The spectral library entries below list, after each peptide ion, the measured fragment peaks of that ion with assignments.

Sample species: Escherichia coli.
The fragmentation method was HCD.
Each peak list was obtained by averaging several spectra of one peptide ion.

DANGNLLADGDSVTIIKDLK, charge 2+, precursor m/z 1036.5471
147.113	218	y_1
159.076	98	a_2
175.119	239	?
186.087	40	AN internal
187.072	132	b_2
197.128	53	TI-H2O internal
200.139	62	NL-CO internal
201.124	79	VT internal
215.139	182	TI internal
216.096	57	?
226.118	67	?
228.135	104	NL internal
243.133	57	?
260.197	343	y_2
271.103	56	?
285.155	113	GNL internal
286.114	144	NGN internal
341.219	53	NLL internal
358.136	134	b_4
375.224	213	y_3
383.232	57	?
427.156	99	?
438.125	94	?
455.153	292	b_5-NH3
472.177	228	b_5
503.318	466	y_4
521.272	77	?
540.239	145	?
551.211	168	?
567.250	71	b_6-H2O
568.236	409	b_6-NH3
585.263	498	b_6
616.404	361	y_5
653.325	127	?
664.293	82	?
680.337	59	b_7-H2O
681.322	141	b_7-NH3
698.340	116	?
729.485	105	y_6
741.344	74	?
830.538	192	y_7
969.504	67	?
1016.633	218	y_9
1115.553	198	?
1188.687	445	y_11
1229.643	78	?
1303.710	437	y_12
1356.731	106	y_13-H2O
1374.749	999	y_13
1487.835	585	y_14
1601.915	99	?
Certainty: high

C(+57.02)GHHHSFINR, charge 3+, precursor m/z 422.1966
101.071	37	?
110.072	999	Imm-H
112.051	128	?
112.087	35	Imm-R-NH3
115.087	42	?
120.081	118	Imm-F
127.050	64	?
129.102	217	?
130.086	79	?
133.043	91	a_1
136.062	368	?
136.076	29	?
147.113	104	?
152.057	192	?
158.093	37	y_1-NH3
169.097	27	?
175.119	212	y_1
195.088	71	GH internal
197.129	31	?
204.134	27	?
206.210	105	?
207.113	52	SF-CO internal
209.122	57	?
216.088	114	?
225.098	28	HS internal
235.108	28	SF internal
247.130	38	HH-CO internal
258.098	39	?
272.135	55	y_2-NH3
275.125	88	HH internal
276.134	27	?
289.162	66	y_2
292.610	40	?
301.124	46	?
312.178	30	?
314.136	42	?
315.122	33	b_5^2+
331.157	30	?
336.128	39	?
337.108	29	b_3-H2O
343.841	35	?
350.126	33	?
355.118	55	b_3
358.638	28	b_6^2+
371.516	48	?
378.202	48	y_6-H2O^2+
387.206	55	y_6^2+
402.245	121	y_3
410.518	85	?
416.194	29	precursor-H2O^3+
438.218	27	?
446.731	60	y_7-H2O^2+
447.155	52	?
455.738	47	y_7^2+
464.182	43	a_4
470.249	41	?
475.153	32	?
492.177	53	b_4
527.314	33	?
549.314	141	y_4
585.276	39	?
618.338	31	y_5-H2O
636.347	227	y_5
773.405	83	y_6
Certainty: high

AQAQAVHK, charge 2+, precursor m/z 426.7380
129.066	74	?
129.102	367	y_1-H2O
130.087	196	y_1-NH3
131.082	78	?
138.055	67	?
143.118	63	?
147.113	239	y_1
153.103	53	?
155.082	177	?
156.077	259	?
158.093	67	?
159.077	64	?
166.050	428	?
172.108	127	a_2
175.119	308	?
183.077	744	b_2-NH3
186.124	67	?
190.050	120	?
195.089	68	?
200.103	999	b_2
209.103	97	?
209.140	53	VH-CO internal
226.119	77	?
232.140	89	?
237.134	181	VH internal
239.114	101	?
240.098	53	?
248.150	68	?
254.159	73	?
266.161	618	y_2-H2O
269.162	66	?
271.140	433	b_3
272.172	57	?
284.172	881	y_2
299.172	76	QAV internal
302.508	77	?
308.173	103	AVH internal
311.134	187	?
338.146	65	?
370.210	79	AQAV internal
373.215	95	?
374.196	62	?
382.164	121	?
382.221	146	?
382.708	200	y_7-NH3^2+
383.245	161	?
409.215	77	?
417.224	142	?
435.199	62	?
454.277	260	y_4
479.274	150	?
480.260	64	?
507.266	213	?
518.268	280	?
525.276	112	?
564.326	78	?
565.309	200	y_5-NH3
582.338	127	y_5
598.337	123	?
618.313	69	?
635.359	84	?
653.374	867	y_6
764.406	172	y_7-NH3
766.364	62	?
Certainty: high

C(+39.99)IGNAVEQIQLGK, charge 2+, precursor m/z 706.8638
101.071	229	Imm-Q
102.055	188	Imm-E
110.071	590	?
112.087	120	?
120.081	679	?
127.050	197	?
129.102	633	y_1-H2O
130.087	254	y_1-NH3
136.076	493	?
143.118	156	?
147.113	432	y_1
155.082	182	?
157.097	146	?
157.134	231	?
158.092	195	?
159.113	160	?
169.097	124	?
172.072	501	?
173.128	169	?
175.119	881	?
183.113	117	?
183.149	202	?
185.129	165	?
185.165	129	?
186.087	218	?
186.124	122	y_2-H2O
187.071	128	?
187.108	206	y_2-NH3
197.129	166	?
198.088	184	?
199.181	115	?
200.140	172	?
201.124	278	?
204.134	483	y_2
211.144	130	?
215.139	205	?
226.119	118	?
228.135	145	?
229.100	599	a_2
229.119	153	?
243.110	118	GNA internal
244.093	169	?
257.096	248	b_2
258.109	237	?
271.177	184	?
297.156	251	?
314.117	142	b_3
317.218	330	y_3
321.177	226	?
353.183	177	EQI-H2O internal
357.177	188	VEQ internal
371.192	128	EQI internal
383.138	336	?
400.165	179	a_4
408.209	390	?
427.266	129	y_4-H2O
428.161	395	b_4
428.253	225	y_4-NH3
445.278	232	y_4
499.197	999	b_5
553.245	251	?
558.362	168	y_5
815.464	298	y_7
914.535	177	y_8
Certainty: high

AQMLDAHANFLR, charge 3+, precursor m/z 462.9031
102.055	56	?
110.072	999	Imm-H
120.081	61	Imm-F
129.102	418	?
130.086	318	?
133.086	49	?
134.994	40	?
136.076	51	?
138.066	88	?
147.113	585	?
158.094	41	y_1-NH3
159.091	76	?
166.050	68	?
175.119	154	y_1
178.136	41	?
183.077	205	b_2-NH3
200.103	169	b_2
217.137	144	?
223.156	585	?
228.170	81	?
246.136	45	?
246.182	553	?
248.139	42	?
251.150	697	?
261.665	45	?
272.175	61	?
290.160	57	?
300.171	83	?
303.409	119	?
303.454	130	?
357.213	84	?
375.226	87	?
379.211	128	y_6^2+
414.730	92	y_7^2+
419.218	96	?
429.214	145	?
433.227	44	?
433.556	49	?
437.231	125	?
453.764	51	?
472.242	107	y_8^2+
488.308	94	?
528.289	50	?
528.785	142	y_9^2+
549.312	71	y_4
550.312	159	?
566.275	69	?
594.301	146	y_10^2+
620.349	242	y_5
649.823	96	y_11-NH3^2+
650.316	50	y_11-NH3^2+ 13C
651.361	46	?
661.344	46	?
665.342	100	?
672.402	42	?
674.388	554	?
679.358	438	?
757.414	109	y_6
778.429	124	?
779.423	45	?
787.472	308	?
828.453	86	y_7
943.473	137	y_8
944.494	45	?
Certainty: high